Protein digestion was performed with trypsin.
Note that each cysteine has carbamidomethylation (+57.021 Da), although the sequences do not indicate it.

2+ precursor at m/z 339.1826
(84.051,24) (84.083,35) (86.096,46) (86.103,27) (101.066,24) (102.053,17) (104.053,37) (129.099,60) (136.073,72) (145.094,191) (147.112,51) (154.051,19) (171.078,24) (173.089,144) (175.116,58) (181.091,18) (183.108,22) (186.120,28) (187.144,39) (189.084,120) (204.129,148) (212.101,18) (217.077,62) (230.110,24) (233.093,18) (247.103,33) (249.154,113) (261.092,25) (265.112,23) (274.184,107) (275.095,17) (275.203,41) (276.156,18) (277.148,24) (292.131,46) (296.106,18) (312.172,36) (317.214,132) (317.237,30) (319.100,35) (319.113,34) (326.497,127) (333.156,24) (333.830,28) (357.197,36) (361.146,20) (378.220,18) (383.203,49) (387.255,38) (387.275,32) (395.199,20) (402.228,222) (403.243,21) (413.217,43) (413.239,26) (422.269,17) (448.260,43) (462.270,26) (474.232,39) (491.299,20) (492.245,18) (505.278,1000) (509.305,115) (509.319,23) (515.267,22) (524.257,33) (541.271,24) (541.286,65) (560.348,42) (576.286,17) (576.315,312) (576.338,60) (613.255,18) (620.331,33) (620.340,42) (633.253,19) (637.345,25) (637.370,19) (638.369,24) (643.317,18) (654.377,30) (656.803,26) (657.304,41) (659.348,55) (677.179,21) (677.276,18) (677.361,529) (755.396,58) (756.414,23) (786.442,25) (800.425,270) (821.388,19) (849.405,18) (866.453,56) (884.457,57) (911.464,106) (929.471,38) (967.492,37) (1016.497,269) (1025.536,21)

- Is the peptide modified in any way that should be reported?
  None to report.

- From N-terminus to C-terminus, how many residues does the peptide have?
  The peptide has 7 residues.

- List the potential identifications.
  * TAGMLGK, secure

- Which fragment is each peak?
  86.096 -> imm. L/I, 104.053 -> imm. M, 145.094 -> a2, 147.112 -> y1, 173.089 -> b2, 186.120 -> y2-H2O, 204.129 -> y2, 212.101 -> b3-H2O, 230.110 -> b3, 317.214 -> y3, 333.156 -> a4, 361.146 -> b4, 448.260 -> y4, 474.232 -> b5, 505.278 -> y5, 576.315 -> y6, 677.361 -> prec

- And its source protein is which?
  TonB-dependent receptor family protein (F7209_00460, A0ABD6HGR4, Helicobacter pylori), residues 230 to 236 (other genes whose proteins hold it: 22).

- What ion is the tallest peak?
  The peak at m/z 505.278 belongs to y5, i.e. the last 5 residues (GMLGK), charge 1+.

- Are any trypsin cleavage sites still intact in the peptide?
  Count: 0.

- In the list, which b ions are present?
  b2, b3, b4 and b5.